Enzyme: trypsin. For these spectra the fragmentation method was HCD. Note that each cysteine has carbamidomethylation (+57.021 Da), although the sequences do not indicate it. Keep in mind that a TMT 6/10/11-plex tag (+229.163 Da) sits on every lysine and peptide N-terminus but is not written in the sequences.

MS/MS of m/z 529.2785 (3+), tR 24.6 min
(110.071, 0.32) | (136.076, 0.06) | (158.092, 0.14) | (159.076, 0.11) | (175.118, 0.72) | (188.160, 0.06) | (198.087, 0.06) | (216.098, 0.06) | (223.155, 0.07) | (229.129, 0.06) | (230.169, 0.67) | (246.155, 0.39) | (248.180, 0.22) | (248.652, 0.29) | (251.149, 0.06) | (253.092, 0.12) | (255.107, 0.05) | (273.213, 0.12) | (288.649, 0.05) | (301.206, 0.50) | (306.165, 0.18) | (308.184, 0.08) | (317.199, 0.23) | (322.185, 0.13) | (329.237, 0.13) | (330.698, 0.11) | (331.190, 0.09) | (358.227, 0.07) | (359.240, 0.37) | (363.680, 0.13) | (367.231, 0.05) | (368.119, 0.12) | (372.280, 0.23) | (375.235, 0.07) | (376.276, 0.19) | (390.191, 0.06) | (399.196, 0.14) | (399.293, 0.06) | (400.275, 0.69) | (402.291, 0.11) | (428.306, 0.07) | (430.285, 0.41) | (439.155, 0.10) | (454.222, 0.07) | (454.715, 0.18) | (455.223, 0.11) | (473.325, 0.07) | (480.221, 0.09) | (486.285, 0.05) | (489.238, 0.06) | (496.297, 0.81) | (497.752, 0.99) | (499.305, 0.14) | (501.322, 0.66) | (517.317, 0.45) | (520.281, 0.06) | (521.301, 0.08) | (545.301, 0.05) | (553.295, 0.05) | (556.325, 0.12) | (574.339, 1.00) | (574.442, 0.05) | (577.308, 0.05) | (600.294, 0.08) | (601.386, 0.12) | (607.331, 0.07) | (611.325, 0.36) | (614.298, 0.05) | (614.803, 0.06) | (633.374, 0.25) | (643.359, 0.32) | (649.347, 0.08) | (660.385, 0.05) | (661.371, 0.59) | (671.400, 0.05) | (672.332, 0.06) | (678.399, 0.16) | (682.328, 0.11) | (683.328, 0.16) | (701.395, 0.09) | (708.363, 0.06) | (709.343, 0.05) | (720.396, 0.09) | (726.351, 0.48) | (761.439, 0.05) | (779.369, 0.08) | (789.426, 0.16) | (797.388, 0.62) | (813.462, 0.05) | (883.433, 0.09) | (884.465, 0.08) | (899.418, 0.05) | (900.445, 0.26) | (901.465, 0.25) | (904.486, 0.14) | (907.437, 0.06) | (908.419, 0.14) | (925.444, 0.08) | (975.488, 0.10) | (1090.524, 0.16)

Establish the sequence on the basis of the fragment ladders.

With m/z 529.2785 and charge 3+, the precursor has a neutral mass of 1584.814 Da.

y series (read from the C-terminus; start 19.018, water plus a proton):
y1 175.118: +156.100 = R
y2 246.155: +71.037 = A
y3 359.240: +113.085 = L/I
y4 496.297: +137.057 = H
y5 611.325: +115.028 = D
y6 726.351: +115.026 = D
y7 797.388: +71.037 = A
y8 925.444: +128.056 = Q
The gap from the last y ion to the whole peptide (MH+) is 660.38, which corresponds to residues not identified by this step

The b ladder begins at 1.007 (a proton) and is read from the N-terminus:
b1 317.199: +316.192 = S with the terminal +229.16
b2 430.285: +113.086 = L/I
b3 517.317: +87.032 = S
b4 574.339: +57.022 = G
b5 661.371: +87.032 = S
b6 789.426: +128.055 = Q
b? 975.488: +186.062 = a gap that may be W, or A + D, or E + G (this step gives no order)
b? 1090.524: +115.036 = D

The matching sequence is SLSGSQADDHIAR, which has a calculated mass of 1584.806 Da. The mass differences alone cannot distinguish L from I.

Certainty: strong
Marked peaks: 110.071 immonium H | 158.092 y1-NH3 | 175.118 y1 | 198.087 SQ-H2O internal | 216.098 SQ internal | 223.155 HI-CO internal | 229.129 y2-NH3 | 230.169 cleaved tag | 246.155 y2 | 248.652 y4++ | 251.149 HI internal | 253.092 DH internal | 306.165 y5++ | 317.199 b1 | 322.185 HIA internal | 359.240 y3 | 363.680 y6++ | 368.119 DDH internal | 390.191 y7-H2O++ | 399.196 y7++ | 402.291 a2 | 430.285 b2 | 439.155 ADDH internal | 454.222 y8-H2O++ | 454.715 y8-NH3++ | 496.297 y4 | 499.305 b3-H2O | 517.317 b3 | 556.325 b4-H2O | 574.339 b4 | 611.325 y5 | 614.298 b10++ | 614.803 b10++ isotope | 633.374 a5 | 643.359 b5-H2O | 661.371 b5 | 726.351 y6 | 761.439 a6 | 779.369 y7-H2O | 789.426 b6 | 797.388 y7 | 907.437 y8-H2O | 908.419 y8-NH3 | 925.444 y8 | 975.488 b8 | 1090.524 b9